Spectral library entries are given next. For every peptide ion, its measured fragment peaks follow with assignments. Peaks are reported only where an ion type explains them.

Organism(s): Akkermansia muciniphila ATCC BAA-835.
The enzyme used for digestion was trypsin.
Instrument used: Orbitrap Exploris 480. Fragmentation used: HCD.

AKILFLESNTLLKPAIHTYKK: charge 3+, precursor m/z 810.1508
	129.102; 100 y1-H2O
	957.553; 49 y8
	200.139; 42 b2
	1002.071; 35 y17 2+
	1058.620; 35 y18 2+
	1115.162; 26 y19 2+
	313.225; 24 b3
	928.538; 21 y16 2+
	1085.647; 16 y9
	871.992; 13 y15 2+
	295.213; 13 b3-H2O
	1198.733; 11 y10
	426.308; 10 b4
	676.380; 9 y5
	242.186; 7 int. KI
	539.320; 6 y4
	573.378; 6 b5
	261.160; 6 y4-H2O 2+
	275.207; 5 y2
	374.244; 5 int. ILF
	1050.101; 5 y18-NH3 2+
	939.549; 5 y8-H2O
	398.312; 5 a4
	686.465; 5 b6
	1106.651; 5 y19-NH3 2+
	438.272; 4 y3
	1049.616; 4 y18-H2O 2+
	1311.819; 4 y11
	479.283; 4 y8 2+
	227.176; 4 int. IL
	120.081; 4 F immonium
	1117.618; 4 b10
	993.066; 4 y17-H2O 2+
	355.271; 4 int. KIL
	1343.795; 4 b12
Confidence in the match: 99%

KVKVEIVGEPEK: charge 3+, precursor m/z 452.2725
	373.208; 100 y3
	559.272; 99 y5
	658.340; 66 y6
	129.102; 59 y1-H2O
	147.113; 30 y1
	697.462; 24 b6
	584.377; 20 b5
	130.086; 18 y1-NH3
	446.595; 13 precursor-NH3 3+
	680.439; 12 b6-NH3
	567.351; 12 b5-NH3
	771.427; 11 y7
	340.721; 9 b6-NH3 2+
	102.055; 8 E immonium
	999.535; 8 y9
	130.066; 7 y2-NH3 2+
	349.234; 7 b6 2+
	228.171; 6 b2
	276.155; 6 y2
	470.296; 6 int. KVEI
	502.253; 6 y4
	982.589; 6 b9
	564.318; 6 y10 2+
	613.857; 5 y11 2+
Confidence in the match: 99%

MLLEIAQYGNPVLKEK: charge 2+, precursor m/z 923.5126
	1246.680; 100 y11
	487.259; 89 b4
	245.132; 74 b2
	1047.584; 55 y9
	884.521; 52 y8
	217.137; 51 a2
	358.216; 47 b3
	713.459; 42 y6
	1175.642; 39 y10
	243.134; 36 int. LE
	1359.767; 34 y12
	404.251; 29 y3
	356.218; 29 int. LLE
	517.335; 25 y4
	801.951; 24 y14 2+ iso1
	1158.616; 23 y10-NH3
	1489.807; 20 y13 iso1
	801.448; 19 y14 2+
	1488.810; 19 y13
	600.344; 18 b5
	459.263; 17 a4
	276.157; 14 y2
	914.999; 14 precursor-NH3 2+
	671.381; 12 b6
	129.102; 12 y1-H2O
	745.408; 12 y13 2+ iso1
	572.349; 11 a5
	680.384; 10 y12 2+
	258.146; 9 y2-H2O
	744.905; 9 y13 2+
	827.504; 9 y7
	799.443; 8 b7
	1602.896; 8 y14 iso1
	1229.655; 8 y11-NH3
	623.841; 8 y11 2+
	962.504; 7 b8
	313.190; 7 int. IAQ
	215.139; 7 int. LE-CO
	1601.900; 7 y14
	104.053; 7 M immonium
	147.113; 6 y1
	469.304; 6 int. LLEI
	438.309; 6 int. PVLK
	227.176; 6 int. LL
	427.258; 6 int. LEIA
	242.186; 5 int. LK
	1157.632; 5 y10-H2O
Confidence in the match: 99%

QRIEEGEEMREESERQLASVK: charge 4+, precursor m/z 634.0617
	129.102; 100 y1-H2O
	796.385; 100 b20 3+
	763.357; 90 b19 3+
	147.113; 86 y1
	629.810; 85 precursor-NH3 4+
	630.061; 76 precursor-NH3 4+ iso1
	629.561; 58 precursor-H2O 4+
	130.086; 56 y1-NH3
	521.604; 39 y13 3+
	734.344; 23 b18 3+
	802.382; 22 y20 3+
	971.438; 16 b8
	842.387; 14 b7
	564.950; 13 y14 3+ iso1
	509.288; 13 y9 2+
	628.339; 12 a5
	527.299; 12 b4
	710.671; 12 b17 3+
	656.340; 12 b5
	102.055; 11 E immonium
	564.620; 11 y14 3+
	101.071; 11 a1
Confidence in the match: 99%

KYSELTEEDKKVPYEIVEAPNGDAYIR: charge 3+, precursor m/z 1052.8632
	905.449; 100 y8
	1105.528; 53 y10
	976.485; 48 y9
	1126.577; 39 b19 2+
	1204.595; 38 y11
	725.875; 33 b12 2+
	1026.533; 24 b17 2+
	920.459; 23 b15 2+
	1091.057; 21 b18 2+
	522.304; 19 y4
	390.165; 18 int. PYE
	1450.743; 18 b12
	1706.842; 15 y15
	853.929; 14 y15 2+
	1317.693; 14 y12
	503.251; 14 int. PYEI
	1433.735; 13 b12-NH3
	1095.491; 13 b9
	1031.554; 10 y18 2+
	676.341; 10 b11 2+
	716.869; 10 b12-H2O 2+
	602.318; 9 int. PYEIV
	1046.873; 9 precursor-H2O 3+
	1223.581; 9 b10
	175.119; 8 y1
	453.225; 8 y8 2+
	621.321; 8 b5
	1446.725; 8 y13
	722.370; 6 b6
	731.358; 6 int. PYEIVE
	1351.673; 6 b11
	980.451; 6 b8
	851.420; 6 b7
	967.995; 6 b16-H2O 2+
	808.399; 5 y7
	1268.654; 5 y22 2+
	1433.229; 5 y25 2+
	292.167; 5 b2
Confidence in the match: 99%